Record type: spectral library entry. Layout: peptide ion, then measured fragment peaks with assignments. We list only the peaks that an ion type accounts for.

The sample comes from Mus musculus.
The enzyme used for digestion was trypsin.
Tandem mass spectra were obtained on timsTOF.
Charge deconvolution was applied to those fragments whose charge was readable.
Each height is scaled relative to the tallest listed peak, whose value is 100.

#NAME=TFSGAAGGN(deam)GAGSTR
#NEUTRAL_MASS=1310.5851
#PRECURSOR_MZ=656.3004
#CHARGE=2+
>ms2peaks
101.071 ... 15 int(GA-CO)
112.087 ... 3 immonium R-NH3
115.087 ... 2 int(AA-CO)
120.081 ... 19 immonium F
129.066 ... 3 int(GA)
143.082 ... 3 int(AA)
145.061 ... 7 int(SG)
158.093 ... 5 y1-NH3
175.119 ... 21 y1
186.087 ... 2 int(AGG)
198.087 ... 2 int(SGA-H2O)
200.103 ... 3 int(GAA)
207.113 ... 3 int(FS-CO)
216.098 ... 26 int(SGA)
221.128 ... 100 a2
235.108 ... 3 int(FS)
249.123 ... 27 b2
318.145 ... 4 b3-H2O
336.156 ... 3 b3
363.166 ... 2 int(FSGA)
375.166 ... 5 b4-H2O
420.221 ... 6 y4
446.203 ... 10 b5-H2O
464.218 ... 2 b5
517.245 ... 7 b6-H2O
523.236 ... 2 y13-H2O++
535.251 ... 2 b6
548.279 ... 52 y6
645.293 ... 2 y7-H2O
663.303 ... 14 y7
720.328 ... 19 y8
777.348 ... 77 y9
848.387 ... 60 y10
919.424 ... 7 y11
976.440 ... 19 y12
1063.478 ... 49 y13
//
Estimated confidence: almost certain

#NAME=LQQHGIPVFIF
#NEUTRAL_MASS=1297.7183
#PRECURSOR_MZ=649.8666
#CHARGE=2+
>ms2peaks
101.072 ... 6 immonium Q
110.072 ... 16 immonium H
120.081 ... 100 immonium F
143.118 ... 6 int(GI-CO)
166.087 ... 19 y1
169.134 ... 11 int(PV-CO)
171.113 ... 3 int(GI)
183.149 ... 4 int(IP-CO)
197.129 ... 16 int(PV)
211.144 ... 3 int(IP)
214.155 ... 3 a2
225.124 ... 2 b2-NH3
242.150 ... 3 b2
261.160 ... 12 y2-H2O
279.171 ... 16 y2
308.172 ... 2 int(HGI)
344.198 ... 10 int(PVF)
436.232 ... 2 int(QHGI)
457.282 ... 3 int(IPVF)
507.271 ... 4 b4
564.292 ... 16 b5
659.366 ... 2 b6-H2O
660.344 ... 2 b6-NH3
677.375 ... 45 b6
774.426 ... 6 b7
845.498 ... 4 a8
873.497 ... 32 b8
992.568 ... 16 a9
1020.562 ... 38 b9
//
Estimated confidence: almost certain

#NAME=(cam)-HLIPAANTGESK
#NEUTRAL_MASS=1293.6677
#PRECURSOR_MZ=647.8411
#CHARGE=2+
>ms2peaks
102.055 ... 17 immonium E
110.072 ... 23 immonium H
129.102 ... 52 y1-H2O
130.086 ... 13 y1-NH3
131.082 ... 6 int(TG-CO)
141.102 ... 5 int(PA-CO)
147.113 ... 23 y1
159.076 ... 8 int(TG)
167.093 ... 79 a1
169.097 ... 5 int(PA)
195.089 ... 6 b1
216.098 ... 7 int(NT)
216.135 ... 4 y2-H2O
217.118 ... 3 y2-NH3
234.145 ... 15 y2
240.134 ... 10 int(PAA)
255.109 ... 9 int(NTG-H2O)
273.119 ... 6 int(NTG)
274.102 ... 17 int(GES)
280.177 ... 66 a2
308.172 ... 100 b2
354.176 ... 4 int(PAAN)
420.209 ... 4 y4
421.256 ... 34 b3
521.257 ... 5 y5
635.300 ... 4 y6
706.335 ... 6 y7
777.372 ... 4 y8
856.410 ... 5 y9-H2O
857.397 ... 3 y9-NH3
874.427 ... 83 y9
987.511 ... 34 y10
//
Estimated confidence: highly likely
Other candidates: H(cam)LIPAANTGESK - less likely

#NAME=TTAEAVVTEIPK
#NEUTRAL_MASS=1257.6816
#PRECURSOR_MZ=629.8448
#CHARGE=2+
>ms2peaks
102.055 ... 32 immonium E
129.102 ... 60 y1-H2O
130.086 ... 57 y1-NH3
147.113 ... 29 y1
175.107 ... 54 a2
185.092 ... 74 b2-H2O
203.102 ... 45 b2
226.154 ... 16 y2-H2O
244.165 ... 100 y2
256.129 ... 42 b3-H2O
272.123 ... 19 int(AEA)
302.133 ... 11 int(TAE)
330.165 ... 11 int(VTE)
357.248 ... 11 y3
371.192 ... 8 int(AEAV)
385.171 ... 8 b4-H2O
403.186 ... 9 b4
429.235 ... 10 int(VVTE)
456.208 ... 7 b5-H2O
474.219 ... 9 b5
587.339 ... 22 y5
686.406 ... 42 y6
785.478 ... 26 y7
856.514 ... 36 y8
985.561 ... 13 y9
1056.592 ... 19 y10
//
Estimated confidence: highly likely

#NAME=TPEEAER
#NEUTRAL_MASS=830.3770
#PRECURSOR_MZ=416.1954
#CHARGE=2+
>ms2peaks
70.066 ... 100 immonium P
74.061 ... 32 a1
84.045 ... 67 immonium E-H2O
102.056 ... 74 immonium E
112.088 ... 4 immonium R-NH3
157.110 ... 2 y1-H2O
158.093 ... 4 y1-NH3
175.120 ... 54 y1
181.098 ... 13 b2-H2O
304.164 ... 22 y2
310.141 ... 5 b3-H2O
375.201 ... 39 y3
486.232 ... 7 y4-H2O
504.245 ... 24 y4
615.277 ... 14 y5-H2O
633.286 ... 8 y5
712.329 ... 4 y6-H2O
730.340 ... 7 y6
//
Estimated confidence: almost certain